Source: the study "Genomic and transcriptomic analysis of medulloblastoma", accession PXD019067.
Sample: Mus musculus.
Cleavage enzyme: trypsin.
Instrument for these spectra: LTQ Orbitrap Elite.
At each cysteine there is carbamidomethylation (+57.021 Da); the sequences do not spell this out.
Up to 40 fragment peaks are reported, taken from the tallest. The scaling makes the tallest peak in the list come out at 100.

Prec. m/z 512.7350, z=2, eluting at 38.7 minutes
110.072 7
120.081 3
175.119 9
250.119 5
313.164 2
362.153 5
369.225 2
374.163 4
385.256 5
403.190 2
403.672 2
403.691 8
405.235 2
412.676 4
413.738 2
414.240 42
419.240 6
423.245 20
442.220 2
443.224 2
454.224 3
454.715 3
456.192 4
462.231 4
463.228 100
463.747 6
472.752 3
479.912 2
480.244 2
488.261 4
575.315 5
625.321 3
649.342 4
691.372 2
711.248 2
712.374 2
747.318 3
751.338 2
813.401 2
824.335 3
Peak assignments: 110.07 [imm. H] | 120.08 [imm. F] | 175.12 [y1] | 313.16 [y5-H3PO4++] | 362.15 [y5++] | 403.67 [y6-H2O++] | 412.68 [y6++] | 419.24 [y3] | 456.19 [y7++] | 463.75 [prec-H3PO4++] | 488.26 [y4-H3PO4] | 625.32 [y5-H3PO4] | 813.40 [y7-H3PO4]
Possible peptides:
1. LSTHS(ph)PFR 99%
Precursor error: +1.5 ppm
Share of listed intensity explained: 19%
From protein: Protein 4.1 (Epb41, P48193)
Taxon: Mus musculus
Measured neutral mass: 1023.455 Da